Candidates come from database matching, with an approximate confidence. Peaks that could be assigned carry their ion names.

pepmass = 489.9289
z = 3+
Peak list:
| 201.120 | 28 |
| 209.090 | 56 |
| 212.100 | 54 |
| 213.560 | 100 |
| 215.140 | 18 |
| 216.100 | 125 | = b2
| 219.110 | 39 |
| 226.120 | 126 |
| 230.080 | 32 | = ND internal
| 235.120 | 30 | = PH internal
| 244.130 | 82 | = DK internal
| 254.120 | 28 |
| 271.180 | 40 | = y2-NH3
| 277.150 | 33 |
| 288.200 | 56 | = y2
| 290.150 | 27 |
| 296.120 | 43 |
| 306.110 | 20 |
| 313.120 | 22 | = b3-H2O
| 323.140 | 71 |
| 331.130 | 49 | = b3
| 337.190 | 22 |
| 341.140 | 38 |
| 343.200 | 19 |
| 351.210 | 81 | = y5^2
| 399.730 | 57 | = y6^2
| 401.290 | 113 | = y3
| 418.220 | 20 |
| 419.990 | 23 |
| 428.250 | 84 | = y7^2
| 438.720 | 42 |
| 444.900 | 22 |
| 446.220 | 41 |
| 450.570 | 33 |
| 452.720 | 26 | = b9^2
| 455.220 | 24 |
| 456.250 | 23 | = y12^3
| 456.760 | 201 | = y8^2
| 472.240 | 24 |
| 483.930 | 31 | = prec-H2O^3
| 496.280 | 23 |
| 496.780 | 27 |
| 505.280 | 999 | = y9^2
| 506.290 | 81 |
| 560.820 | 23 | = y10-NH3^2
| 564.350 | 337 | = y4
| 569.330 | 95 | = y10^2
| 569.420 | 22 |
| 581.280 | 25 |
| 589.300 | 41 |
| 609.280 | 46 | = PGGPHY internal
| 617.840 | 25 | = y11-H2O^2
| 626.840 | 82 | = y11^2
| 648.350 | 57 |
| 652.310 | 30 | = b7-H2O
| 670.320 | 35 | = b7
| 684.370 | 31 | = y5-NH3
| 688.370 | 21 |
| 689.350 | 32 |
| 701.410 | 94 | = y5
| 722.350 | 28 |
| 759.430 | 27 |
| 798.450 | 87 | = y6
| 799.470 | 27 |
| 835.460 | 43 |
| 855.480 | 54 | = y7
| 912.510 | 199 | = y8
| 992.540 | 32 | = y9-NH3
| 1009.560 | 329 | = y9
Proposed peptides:
1) TNDKPGGPHYILR - 99%
Elemental formula: C65H102N20O19; Bonds covered: 11 of 12; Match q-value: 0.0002; Measured neutral mass: 1466.765 Da; Termini: one end was not made by the enzyme; Order taken from the database: L12-R13

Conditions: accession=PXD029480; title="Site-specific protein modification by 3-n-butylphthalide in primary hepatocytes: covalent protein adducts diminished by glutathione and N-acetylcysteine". The sample material stems from Rattus norvegicus. Digest: trypsin. Note that the instrument was Q Exactive HF-X.